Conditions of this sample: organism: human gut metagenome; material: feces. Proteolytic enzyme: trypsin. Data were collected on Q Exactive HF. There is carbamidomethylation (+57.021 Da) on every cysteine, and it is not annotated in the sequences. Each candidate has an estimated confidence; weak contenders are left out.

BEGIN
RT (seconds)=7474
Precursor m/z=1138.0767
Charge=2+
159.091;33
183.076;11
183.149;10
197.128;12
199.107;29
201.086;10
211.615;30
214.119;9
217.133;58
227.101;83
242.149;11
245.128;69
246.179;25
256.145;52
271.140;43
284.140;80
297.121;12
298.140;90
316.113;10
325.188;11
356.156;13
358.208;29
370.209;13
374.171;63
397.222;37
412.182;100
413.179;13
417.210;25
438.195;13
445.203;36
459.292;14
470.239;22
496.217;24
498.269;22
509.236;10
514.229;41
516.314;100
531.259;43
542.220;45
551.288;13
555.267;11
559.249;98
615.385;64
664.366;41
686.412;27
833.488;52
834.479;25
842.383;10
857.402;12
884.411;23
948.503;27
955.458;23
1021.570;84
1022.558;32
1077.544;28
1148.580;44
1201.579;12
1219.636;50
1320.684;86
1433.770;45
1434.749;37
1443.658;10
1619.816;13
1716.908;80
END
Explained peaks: 246.18 y2; 459.29 y4; 516.31 y5; 615.39 y6; 686.41 y7; 833.49 y8; 948.50 y9; 1077.54 y10; 1148.58 y11; 1219.64 y12; 1320.68 y13; 1433.77 y14; 1619.82 y15; 1716.91 y16; 245.13 b2; 374.17 b3; 445.20 b4; 559.25 b5; 842.38 b7; 955.46 b8; 356.16 b3-H2O; 542.22 b5-NH3; 217.13 a2; 417.21 a4; 531.26 a5; 183.08 internal-EA-H2O; 199.11 internal-PE-CO; 201.09 internal-EA; 214.12 internal-NV; 227.10 internal-PE; 256.15 internal-PW-CO; 271.14 internal-VGN; 284.14 internal-PW; 298.14 internal-PEA; 316.11 internal-AED; 370.21 internal-VGNV; 397.22 internal-PWL; 412.18 internal-PEAN; 498.27 internal-PWLT; 509.24 internal-PEANP; 159.09 Imm-W
Proposed peptides:
  FPEANPWLTAAEDFAVGNVVK: 99%
Mods: none | Calculated monoisotopic mass: 2274.1321 Da | Error: +3.0 ppm | Share of listed intensity explained: 77% | Bond coverage: 17 of 20 | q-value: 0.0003 | Measured neutral mass: 2274.139 Da